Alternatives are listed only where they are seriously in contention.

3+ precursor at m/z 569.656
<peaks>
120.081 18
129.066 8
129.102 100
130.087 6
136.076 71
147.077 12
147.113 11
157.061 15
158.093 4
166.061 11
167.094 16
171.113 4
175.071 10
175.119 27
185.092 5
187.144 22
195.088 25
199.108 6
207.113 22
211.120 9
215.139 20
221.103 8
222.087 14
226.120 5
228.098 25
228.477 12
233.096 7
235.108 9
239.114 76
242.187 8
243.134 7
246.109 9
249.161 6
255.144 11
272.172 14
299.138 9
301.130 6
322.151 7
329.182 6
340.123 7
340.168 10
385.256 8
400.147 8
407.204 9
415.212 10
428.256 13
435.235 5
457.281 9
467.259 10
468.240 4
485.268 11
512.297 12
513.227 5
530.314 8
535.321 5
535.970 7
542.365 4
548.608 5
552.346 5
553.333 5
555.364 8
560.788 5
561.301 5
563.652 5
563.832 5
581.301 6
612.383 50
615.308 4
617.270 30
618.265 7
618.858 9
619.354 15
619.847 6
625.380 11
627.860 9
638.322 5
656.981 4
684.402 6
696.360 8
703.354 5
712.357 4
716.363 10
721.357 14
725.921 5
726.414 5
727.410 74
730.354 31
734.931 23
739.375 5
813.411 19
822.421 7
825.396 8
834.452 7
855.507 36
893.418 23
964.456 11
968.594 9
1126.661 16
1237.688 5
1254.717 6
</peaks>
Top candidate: THTIQGTIKDGGILPR
Confidence: confident
Explained intensity: 39% | Cleavages seen: 14 of 15 | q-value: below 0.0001 | Species: Homo sapiens | Stretches of unproven order: G12-I13
Identified fragments: 158.09 y1-NH3, 175.12 y1, 211.12 a2, 221.10 b2-H2O, 239.11 b2, 255.14 y2-NH3, 272.17 y2, 322.15 b3-H2O, 385.26 y3, 428.26 y8++, 435.24 b4-H2O, 535.32 y10++, 535.97 y15+++, 555.36 y5, 563.65 precursor-H2O+++, 563.83 y11++, 581.30 b5, 612.38 y6, 618.86 y12-H2O++, 619.35 y12-NH3++, 627.86 y12++, 638.32 b6, 684.40 y13++, 721.36 b7-H2O, 725.92 y14-H2O++, 726.41 y14-NH3++, 727.41 y7, 734.93 y14++, 739.38 b7, 834.45 b8-H2O, 855.51 y8, 968.59 y9, 1126.66 y11, 1237.69 y12-NH3, 1254.72 y12

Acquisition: Taxon: Homo sapiens. Experimental condition: strain: HEK-293T; material: nuclear extract; extract: mNeonGreen-Trap immunoprecipitation. Proteins were digested with trypsin. Instrument and fragmentation method: Orbitrap Exploris 480, HCD.